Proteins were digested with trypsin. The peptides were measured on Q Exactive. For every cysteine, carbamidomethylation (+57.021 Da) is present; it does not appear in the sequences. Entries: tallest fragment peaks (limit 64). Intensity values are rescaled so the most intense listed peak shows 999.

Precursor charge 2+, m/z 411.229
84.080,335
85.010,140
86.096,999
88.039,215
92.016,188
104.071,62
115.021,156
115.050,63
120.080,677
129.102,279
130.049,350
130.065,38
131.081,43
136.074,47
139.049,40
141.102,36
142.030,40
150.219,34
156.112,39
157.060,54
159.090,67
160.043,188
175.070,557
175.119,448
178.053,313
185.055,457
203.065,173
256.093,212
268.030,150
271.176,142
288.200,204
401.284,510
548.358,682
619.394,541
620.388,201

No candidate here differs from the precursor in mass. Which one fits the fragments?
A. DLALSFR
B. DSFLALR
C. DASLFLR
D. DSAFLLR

Which one? D, DSAFLLR. Matched ions (b and y): 1 for A, 4 for B, 3 for C and 6 for D.

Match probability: 99%
Assigned peaks: 175.119 = y1 +R; 288.200 = y2 +L; 401.284 = y3 +L; 548.358 = y4 +F; 619.394 = y5 +A; 203.065 = b2 +DS; 271.176 = y2-NH3; 185.055 = b2-H2O; 256.093 = b3-H2O; 88.039 = a1; 175.070 = a2; 86.096 = Imm-L/I; 120.080 = Imm-F